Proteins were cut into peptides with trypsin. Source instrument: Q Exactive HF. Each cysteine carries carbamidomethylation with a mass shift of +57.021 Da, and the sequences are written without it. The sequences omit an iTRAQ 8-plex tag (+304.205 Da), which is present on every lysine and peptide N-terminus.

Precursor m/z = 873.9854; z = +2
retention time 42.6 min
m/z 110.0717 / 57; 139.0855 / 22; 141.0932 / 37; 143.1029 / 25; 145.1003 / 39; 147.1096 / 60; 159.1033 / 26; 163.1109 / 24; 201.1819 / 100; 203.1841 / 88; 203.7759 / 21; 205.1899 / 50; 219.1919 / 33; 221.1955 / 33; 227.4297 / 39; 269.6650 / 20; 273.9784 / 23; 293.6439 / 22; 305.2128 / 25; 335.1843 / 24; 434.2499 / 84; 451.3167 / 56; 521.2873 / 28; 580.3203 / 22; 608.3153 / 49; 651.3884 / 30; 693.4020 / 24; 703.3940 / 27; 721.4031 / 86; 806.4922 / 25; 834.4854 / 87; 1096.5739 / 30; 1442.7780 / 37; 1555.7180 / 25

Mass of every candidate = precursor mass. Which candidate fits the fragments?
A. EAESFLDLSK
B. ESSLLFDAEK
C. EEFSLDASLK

Option B. Totals of matched b and y ions: 2 for A, 8 for B and 2 for C.

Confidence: near certain
Assigned peaks: whole tag (305.2128); b1 (434.2499); y1 (451.3167); b2 (521.2873); a3 (580.3203); b3 (608.3153); y3 (651.3884); a4 (693.4020); b4-H2O (703.3940); b4 (721.4031); a5 (806.4922); b5 (834.4854); b7 (1096.5739)